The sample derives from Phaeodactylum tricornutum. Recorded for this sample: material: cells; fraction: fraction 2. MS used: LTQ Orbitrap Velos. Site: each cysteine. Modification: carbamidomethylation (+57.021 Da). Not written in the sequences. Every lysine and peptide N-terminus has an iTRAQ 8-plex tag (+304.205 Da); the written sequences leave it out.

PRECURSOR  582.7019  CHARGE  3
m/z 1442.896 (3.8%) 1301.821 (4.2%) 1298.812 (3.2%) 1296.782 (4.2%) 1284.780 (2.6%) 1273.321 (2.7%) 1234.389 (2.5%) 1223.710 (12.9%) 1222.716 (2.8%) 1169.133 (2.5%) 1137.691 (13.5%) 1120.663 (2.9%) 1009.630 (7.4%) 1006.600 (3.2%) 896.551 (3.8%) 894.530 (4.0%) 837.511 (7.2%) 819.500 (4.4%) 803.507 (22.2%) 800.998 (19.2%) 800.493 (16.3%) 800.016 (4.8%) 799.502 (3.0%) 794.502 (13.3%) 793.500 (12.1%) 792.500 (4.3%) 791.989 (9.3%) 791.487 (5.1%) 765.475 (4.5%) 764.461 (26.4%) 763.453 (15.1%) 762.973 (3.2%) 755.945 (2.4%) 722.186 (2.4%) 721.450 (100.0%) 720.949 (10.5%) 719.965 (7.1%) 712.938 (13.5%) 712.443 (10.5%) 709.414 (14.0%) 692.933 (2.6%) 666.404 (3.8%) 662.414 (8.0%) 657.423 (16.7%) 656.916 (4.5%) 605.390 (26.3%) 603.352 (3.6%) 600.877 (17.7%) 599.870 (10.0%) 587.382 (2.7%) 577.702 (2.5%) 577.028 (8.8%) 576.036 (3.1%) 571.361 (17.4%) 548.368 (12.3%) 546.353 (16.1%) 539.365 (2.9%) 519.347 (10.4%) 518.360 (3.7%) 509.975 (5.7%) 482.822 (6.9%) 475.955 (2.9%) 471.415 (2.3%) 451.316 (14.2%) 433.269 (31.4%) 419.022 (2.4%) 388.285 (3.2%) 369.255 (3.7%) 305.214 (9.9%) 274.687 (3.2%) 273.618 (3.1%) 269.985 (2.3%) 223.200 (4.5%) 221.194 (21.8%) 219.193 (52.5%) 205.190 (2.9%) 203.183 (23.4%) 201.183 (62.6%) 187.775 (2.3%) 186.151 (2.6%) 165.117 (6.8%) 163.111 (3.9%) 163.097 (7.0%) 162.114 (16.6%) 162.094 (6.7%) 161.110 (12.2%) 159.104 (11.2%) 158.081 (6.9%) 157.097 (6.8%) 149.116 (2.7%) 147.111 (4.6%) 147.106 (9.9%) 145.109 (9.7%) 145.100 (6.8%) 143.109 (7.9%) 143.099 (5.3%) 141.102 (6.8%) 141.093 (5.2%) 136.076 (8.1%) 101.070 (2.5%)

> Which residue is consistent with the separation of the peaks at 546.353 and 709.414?
For a gap of 163.061, the match is tyrosine (Y), with residue mass 163.063.

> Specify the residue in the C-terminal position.
It is lysine (K).

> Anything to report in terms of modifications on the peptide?
Modifications to report: none.

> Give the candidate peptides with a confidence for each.
QLYKGPK
Conf.: 0.99

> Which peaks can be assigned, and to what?
451.316 is y1 | 548.368 is y2 | 274.687 is y2^2 | 605.390 is y3 | 519.347 is y4^2 | 600.877 is y5^2 | 657.423 is y6^2 | 433.269 is b1 | 546.353 is b2 | 709.414 is b3 | 571.361 is b4^2 | 599.870 is b5^2 | 587.382 is y3-H2O | 518.360 is a2 | 577.028 is precursor-NH3^3 | 101.070 is immonium Q | 136.076 is immonium Y | 305.214 is whole tag

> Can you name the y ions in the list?
y1, y2, y3, y4, y5 and y6.

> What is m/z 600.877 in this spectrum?
At m/z 600.877 the ion is y5^2, which denotes the last 5 residues (YKGPK), charge 2+.